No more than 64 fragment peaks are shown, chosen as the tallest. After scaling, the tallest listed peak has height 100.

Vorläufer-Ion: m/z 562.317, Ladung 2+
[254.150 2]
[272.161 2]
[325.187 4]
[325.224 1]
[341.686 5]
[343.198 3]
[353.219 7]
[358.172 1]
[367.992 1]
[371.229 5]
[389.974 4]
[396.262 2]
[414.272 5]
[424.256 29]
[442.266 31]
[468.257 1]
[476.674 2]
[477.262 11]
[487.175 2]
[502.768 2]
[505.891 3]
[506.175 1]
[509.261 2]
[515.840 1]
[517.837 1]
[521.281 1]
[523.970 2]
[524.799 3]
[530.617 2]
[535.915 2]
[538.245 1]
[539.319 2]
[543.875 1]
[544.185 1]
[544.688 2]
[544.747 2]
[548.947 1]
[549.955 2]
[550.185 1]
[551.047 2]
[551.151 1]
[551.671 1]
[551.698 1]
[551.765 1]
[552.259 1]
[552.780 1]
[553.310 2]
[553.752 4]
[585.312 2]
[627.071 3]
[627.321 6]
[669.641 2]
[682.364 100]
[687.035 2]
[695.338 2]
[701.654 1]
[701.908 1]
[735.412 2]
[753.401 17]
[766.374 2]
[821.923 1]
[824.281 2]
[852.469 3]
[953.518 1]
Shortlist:
#1 AVTVAPPGARQG | 99%
Calculated monoisotopic mass: 1122.6146 Da; Share of listed intensity explained: 72%; Bonds covered: 6 of 11; Source protein: Heterogeneous nuclear ribonucleoprotein U (HNRNPU, Q00839); Protein positions: 195-206; Taxon: Homo sapiens; Precursor neutral mass: 1122.619 Da
Assignments:
585.312 y6
682.364 y7
341.686 y7(2+)
753.401 y8
852.469 y9
953.518 y10
477.262 y10(2+)
272.161 b3
371.229 b4
442.266 b5
539.319 b6
524.799 b11(2+)
468.257 y10-H2O(2+)
254.150 b3-H2O
353.219 b4-H2O
424.256 b5-H2O
414.272 a5
553.310 parent-H2O(2+)

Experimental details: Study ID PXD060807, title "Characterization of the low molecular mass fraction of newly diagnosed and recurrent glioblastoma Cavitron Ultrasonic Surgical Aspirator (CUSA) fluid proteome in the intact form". The sample was prepared from Homo sapiens. No enzymatic digestion preceded the measurement of these peptides. Instrument of acquisition: LTQ Orbitrap Elite.